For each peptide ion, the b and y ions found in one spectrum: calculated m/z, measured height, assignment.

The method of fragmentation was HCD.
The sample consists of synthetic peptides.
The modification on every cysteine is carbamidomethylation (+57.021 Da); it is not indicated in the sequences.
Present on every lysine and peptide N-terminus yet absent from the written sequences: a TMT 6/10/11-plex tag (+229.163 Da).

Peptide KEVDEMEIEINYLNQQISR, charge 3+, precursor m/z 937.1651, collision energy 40
175.119 130 y1
262.151 70 y2
294.218 30 b1^2
358.739 140 b2^2
375.235 40 y3
408.273 60 b3^2
465.787 809 b4^2
503.294 50 y4
530.308 669 b5^2
587.428 50 b1
595.828 350 b6^2
631.352 50 y5
660.349 999 b7^2
716.471 30 b2
716.892 200 b8^2
745.395 140 y6
781.413 280 b9^2
815.539 20 b3
837.955 20 b10^2
858.479 150 y7
894.976 30 b11^2
930.566 160 b4
1021.543 120 y8
1059.609 110 b5
1135.585 220 y9
1190.649 60 b6
1248.670 110 y10
1319.692 100 b7
1377.712 110 y11
1432.776 20 b8
1490.796 40 y12
1561.818 20 b9
1619.839 20 y13

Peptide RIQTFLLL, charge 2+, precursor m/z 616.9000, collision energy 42
132.102 108 y1
245.186 246 y2
364.734 446 b4^2
386.271 108 b1
438.269 999 b5^2
494.811 615 b6^2
499.355 77 b2
551.353 138 b7^2
627.414 46 b3
728.462 169 b4
847.529 400 y7
875.530 538 b5
988.614 277 b6

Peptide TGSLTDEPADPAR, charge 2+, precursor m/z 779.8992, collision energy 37
175.119 200 y1
331.218 50 b1
343.209 999 y3
388.239 30 b2
475.271 60 b3
588.355 50 b4
626.326 80 y6
689.403 30 b5
755.368 70 y7
804.430 170 b6
933.473 80 b7
1101.562 10 b9
1216.589 110 b10
1228.580 10 y12

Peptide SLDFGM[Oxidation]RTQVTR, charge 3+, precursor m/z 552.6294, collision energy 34
175.119 173 y1
276.167 27 y2
317.202 40 b1
375.235 27 y3
380.725 40 y6^2
430.286 40 b2
503.294 93 y4
545.313 999 b3
556.287 400 y9^2
604.341 107 y5
641.327 27 b9^2
690.861 40 b10^2
692.382 40 b4
741.385 40 b11^2
749.403 93 b5
760.442 13 y6